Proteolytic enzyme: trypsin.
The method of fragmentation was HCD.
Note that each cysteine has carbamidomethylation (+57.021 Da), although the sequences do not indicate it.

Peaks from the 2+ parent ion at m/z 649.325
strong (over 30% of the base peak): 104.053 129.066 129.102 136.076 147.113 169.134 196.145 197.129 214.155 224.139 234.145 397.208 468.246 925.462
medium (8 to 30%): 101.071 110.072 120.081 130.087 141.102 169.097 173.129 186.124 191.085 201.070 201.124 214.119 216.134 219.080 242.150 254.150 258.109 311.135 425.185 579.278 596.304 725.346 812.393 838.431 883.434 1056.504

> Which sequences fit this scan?
1. QIMSLEQAYSK	99%

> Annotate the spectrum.
101.071 → a1+
104.053 → immonium M
129.102 → y1-H2O+
130.087 → y1-NH3+
136.076 → immonium Y
147.113 → y1+
173.129 → int(SL-CO)
191.085 → int(MS-CO)
201.070 → int(MS-H2O)
201.124 → int(SL)
214.155 → a2+
216.134 → y2-H2O+
219.080 → int(MS)
224.139 → b2-H2O+
234.145 → y2+
242.150 → b2+
258.109 → int(EQ)
397.208 → y3+
468.246 → y4+
579.278 → y5-NH3+
596.304 → y5+
725.346 → y6+
812.393 → b7-H2O+
838.431 → y7+
883.434 → b8-H2O+
925.462 → y8+
1056.504 → y9+

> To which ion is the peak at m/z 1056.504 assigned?
m/z 1056.504 = y9+; the last 9 residues (MSLEQAYSK), charge 1+.

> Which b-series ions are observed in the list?
b2.

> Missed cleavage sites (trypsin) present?
No, none.